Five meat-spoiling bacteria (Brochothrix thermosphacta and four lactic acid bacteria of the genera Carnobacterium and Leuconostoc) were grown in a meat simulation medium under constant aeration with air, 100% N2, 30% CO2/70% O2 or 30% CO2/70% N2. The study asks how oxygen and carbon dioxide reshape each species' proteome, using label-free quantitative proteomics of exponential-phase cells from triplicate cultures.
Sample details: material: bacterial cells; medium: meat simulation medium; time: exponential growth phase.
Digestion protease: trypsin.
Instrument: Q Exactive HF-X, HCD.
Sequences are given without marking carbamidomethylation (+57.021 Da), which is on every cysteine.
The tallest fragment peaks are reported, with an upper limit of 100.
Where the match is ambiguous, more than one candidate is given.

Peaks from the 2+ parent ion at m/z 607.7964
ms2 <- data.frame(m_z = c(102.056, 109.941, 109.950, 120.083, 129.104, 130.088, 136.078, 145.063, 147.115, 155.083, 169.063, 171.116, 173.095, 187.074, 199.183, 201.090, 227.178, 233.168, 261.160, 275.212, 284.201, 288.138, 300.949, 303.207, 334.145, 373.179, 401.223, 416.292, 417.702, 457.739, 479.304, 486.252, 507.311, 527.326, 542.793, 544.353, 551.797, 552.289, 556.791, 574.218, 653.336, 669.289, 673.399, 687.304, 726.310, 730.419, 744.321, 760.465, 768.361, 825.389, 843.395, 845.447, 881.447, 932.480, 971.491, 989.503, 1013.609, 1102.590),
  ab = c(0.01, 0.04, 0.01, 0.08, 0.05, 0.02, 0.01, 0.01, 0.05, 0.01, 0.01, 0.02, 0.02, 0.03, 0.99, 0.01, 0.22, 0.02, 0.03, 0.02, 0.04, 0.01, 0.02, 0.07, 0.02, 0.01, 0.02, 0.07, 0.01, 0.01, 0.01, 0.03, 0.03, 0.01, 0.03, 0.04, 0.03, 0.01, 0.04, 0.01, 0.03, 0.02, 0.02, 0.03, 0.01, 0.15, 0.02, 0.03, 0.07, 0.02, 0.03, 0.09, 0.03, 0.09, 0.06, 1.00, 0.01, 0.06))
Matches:
1. EGFIDTYQNK 0.90
Modifications: none | Error: +13.8 ppm | Explained intensity: 12% | From protein: Heavy metal translocating P-type ATPase (RAK27_01785, A0AAW9K223) | Protein positions: 53-62 | Observed mass: 1213.578 Da | Residues whose order the peaks leave open: E1-G2, Y7-Q8
Marked peaks: y1 = 147.115, y2 = 261.160, y4 = 552.289, y5 = 653.336, y6 = 768.361, y7 = 881.447, b2 = 187.074, b3 = 334.145, y1-H2O = 129.104, y1-NH3 = 130.088, b2-H2O = 169.063, a1 = 102.056, Imm-F = 120.083, Imm-Y = 136.078
Likely interfering peptide: LIGSDGEQLGVK/2 at m/z 608.34, with b2 = 227.178, b3 = 284.201, y3 = 303.207, y4 = 416.292, y5 = 544.353, y6 = 673.399, y7 = 730.419, y8 = 845.447, y9 = 932.480, y10 = 989.503, y11 = 1102.590